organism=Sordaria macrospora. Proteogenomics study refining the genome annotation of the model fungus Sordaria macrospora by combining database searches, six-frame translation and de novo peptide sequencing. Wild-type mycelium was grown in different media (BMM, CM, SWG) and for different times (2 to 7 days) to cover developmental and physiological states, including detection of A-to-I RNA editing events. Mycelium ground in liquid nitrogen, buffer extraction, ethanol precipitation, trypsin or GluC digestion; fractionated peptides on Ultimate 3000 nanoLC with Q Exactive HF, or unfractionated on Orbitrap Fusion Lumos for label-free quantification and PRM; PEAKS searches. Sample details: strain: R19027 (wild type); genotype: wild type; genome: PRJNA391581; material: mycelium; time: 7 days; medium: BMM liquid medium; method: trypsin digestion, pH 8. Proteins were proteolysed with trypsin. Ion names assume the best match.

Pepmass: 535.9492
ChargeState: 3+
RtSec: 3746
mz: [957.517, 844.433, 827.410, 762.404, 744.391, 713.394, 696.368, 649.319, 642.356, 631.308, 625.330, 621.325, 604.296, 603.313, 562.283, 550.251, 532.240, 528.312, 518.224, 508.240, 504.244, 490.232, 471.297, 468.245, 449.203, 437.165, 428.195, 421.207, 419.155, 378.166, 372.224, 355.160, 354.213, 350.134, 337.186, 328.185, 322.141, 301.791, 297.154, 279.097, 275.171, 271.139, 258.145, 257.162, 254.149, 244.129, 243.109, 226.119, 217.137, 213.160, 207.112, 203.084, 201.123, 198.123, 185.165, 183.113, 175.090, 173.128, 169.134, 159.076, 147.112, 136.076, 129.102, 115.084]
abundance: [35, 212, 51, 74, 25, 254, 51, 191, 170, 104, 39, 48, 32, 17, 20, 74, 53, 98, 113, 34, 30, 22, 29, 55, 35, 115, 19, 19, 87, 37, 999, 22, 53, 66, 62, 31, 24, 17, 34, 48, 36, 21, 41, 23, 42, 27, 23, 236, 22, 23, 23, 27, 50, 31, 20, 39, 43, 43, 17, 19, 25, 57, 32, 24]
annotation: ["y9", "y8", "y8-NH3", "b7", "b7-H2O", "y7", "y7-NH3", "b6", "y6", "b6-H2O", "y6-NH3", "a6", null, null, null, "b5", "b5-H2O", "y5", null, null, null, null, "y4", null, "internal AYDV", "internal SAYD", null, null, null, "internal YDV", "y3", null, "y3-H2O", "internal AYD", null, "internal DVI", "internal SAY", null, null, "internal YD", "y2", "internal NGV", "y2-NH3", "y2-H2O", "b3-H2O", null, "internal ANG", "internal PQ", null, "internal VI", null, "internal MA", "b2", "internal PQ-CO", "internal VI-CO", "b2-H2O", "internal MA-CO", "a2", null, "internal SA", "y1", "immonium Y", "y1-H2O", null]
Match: ISAYDVIMANGVPQK
Probability: 0.99
Precursor mass error: +1.6 ppm
Intensity explained: 84%
Bonds covered: 11 of 14
From protein: Phosphoribosylaminoimidazole-succinocarboxamide synthase (SMACR_02892, A0A8S8ZIL8)
Position in protein: 41-55
Organism: Sordaria macrospora
Observed mass: 1604.826 Da
Order taken from the database: I1-S2, A3-D5